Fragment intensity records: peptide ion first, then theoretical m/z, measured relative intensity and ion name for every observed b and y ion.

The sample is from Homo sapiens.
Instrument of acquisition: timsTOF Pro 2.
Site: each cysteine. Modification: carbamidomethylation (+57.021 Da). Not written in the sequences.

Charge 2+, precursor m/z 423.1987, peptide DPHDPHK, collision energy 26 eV
284.1717	580	y2
350.1459	741	b3
381.2245	999	y3
465.1729	483	b4
496.2514	559	y4
562.2256	483	b5
633.3104	612	y5
699.2845	107	b6
730.3631	365	y6

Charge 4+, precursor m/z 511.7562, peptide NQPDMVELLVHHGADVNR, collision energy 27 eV
243.1088	513	b2
384.6910	472	y7(2+)
388.2303	378	y3
453.2205	959	y8(2+)
455.1885	310	b4
502.7547	149	y9(2+)
503.2572	135	y4
559.2967	607	y10(2+)
586.2290	513	b5
615.8387	999	y11(2+)
631.3158	594	y6
680.3600	513	y12(2+)
685.2974	149	b6
729.8942	688	y13(2+)
768.3748	419	y7
771.3801	378	b14(2+)
795.4145	742	y14(2+)
905.4337	716	y8

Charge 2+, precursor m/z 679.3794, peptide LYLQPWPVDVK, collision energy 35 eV
246.1812	243	y2
277.1547	999	b2
361.2082	554	y3
390.2387	259	b3
460.2766	383	y4
518.2973	171	b4
557.3293	730	y5
743.4086	347	y6
801.4294	295	b6
840.4614	947	y7
898.4822	52	b7
968.5200	135	y8
1081.6040	57	y9

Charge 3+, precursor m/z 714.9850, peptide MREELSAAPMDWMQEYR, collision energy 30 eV
338.1823	428	y2
409.1973	765	b7(2+)
456.7053	999	y6(2+)
467.2249	467	y3
493.2422	700	b9(2+)
546.2341	675	b4
579.7390	454	y8(2+)
595.2834	493	y4
616.2759	791	b11(2+)
628.2654	999	y9(2+)
659.3181	143	b5
663.7839	726	y10(2+)
726.3239	675	y5
817.3873	597	b7
888.4244	324	b8
903.3864	441	b15(2+)
912.4033	350	y6
1027.4302	311	y7
1255.5234	545	y9

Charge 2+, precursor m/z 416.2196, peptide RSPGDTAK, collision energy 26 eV
218.1499	614	y2
319.1976	999	y3
398.2146	541	b4
434.2245	489	y4
513.2416	937	b5
614.2892	739	b6
675.3308	354	y7
685.3264	635	b7

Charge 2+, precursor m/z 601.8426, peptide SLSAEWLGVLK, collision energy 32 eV
201.1234	470	b2
260.1969	749	y2
288.1554	460	b3
359.1925	250	b4
416.2867	609	y4
488.2351	220	b5
529.3708	999	y5
674.3144	280	b6
715.4501	110	y6
844.4927	519	y7
915.5298	130	y8
1002.5618	360	y9
1056.5724	260	b10